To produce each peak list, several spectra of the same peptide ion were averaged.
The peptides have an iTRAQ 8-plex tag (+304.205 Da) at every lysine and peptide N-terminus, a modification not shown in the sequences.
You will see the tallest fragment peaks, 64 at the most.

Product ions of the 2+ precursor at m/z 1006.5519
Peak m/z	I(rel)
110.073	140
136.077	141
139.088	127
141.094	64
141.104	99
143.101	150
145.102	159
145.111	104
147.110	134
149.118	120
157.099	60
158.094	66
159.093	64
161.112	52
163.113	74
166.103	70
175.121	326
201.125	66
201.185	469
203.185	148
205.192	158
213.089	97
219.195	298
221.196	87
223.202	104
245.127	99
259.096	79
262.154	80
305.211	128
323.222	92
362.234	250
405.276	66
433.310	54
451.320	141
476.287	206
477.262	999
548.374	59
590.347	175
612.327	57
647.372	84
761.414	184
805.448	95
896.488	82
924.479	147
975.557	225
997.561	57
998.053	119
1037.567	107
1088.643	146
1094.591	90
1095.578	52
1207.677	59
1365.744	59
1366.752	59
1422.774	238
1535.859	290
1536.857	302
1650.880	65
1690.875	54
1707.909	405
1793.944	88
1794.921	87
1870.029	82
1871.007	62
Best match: GDIGNYLGLTVETISR
Conf.: 99%
Modified residues: only the fixed ones; Formula: C81[13C]7H146N23[15N]O29; Cleavages seen: 12 of 15; Source protein: Fumarate and nitrate reduction regulatory protein (fnr, P0A9E5); Residues the ladder does not order: T10-E12, T13-I14
Ion assignments:
136.077 → immonium Y
158.094 → y1-NH3
175.121 → y1
201.125 → int. TV
245.127 → y2-NH3
262.154 → y2
305.211 → whole tag
362.234 → b1
476.287 → y4
477.262 → b2
590.347 → b3
647.372 → b4
761.414 → b5
805.448 → y7
896.488 → a6
924.479 → b6
975.557 → y9
997.561 → prec-H2O++
998.053 → prec-NH3++
1037.567 → b7
1088.643 → y10
1094.591 → b8
1095.578 → b8 isotope
1207.677 → b9
1365.744 → y12
1366.752 → y12 isotope
1422.774 → y13
1535.859 → y14
1536.857 → y14 isotope
1650.880 → y15

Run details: Sample species: Escherichia coli. Fragmentation technique: HCD.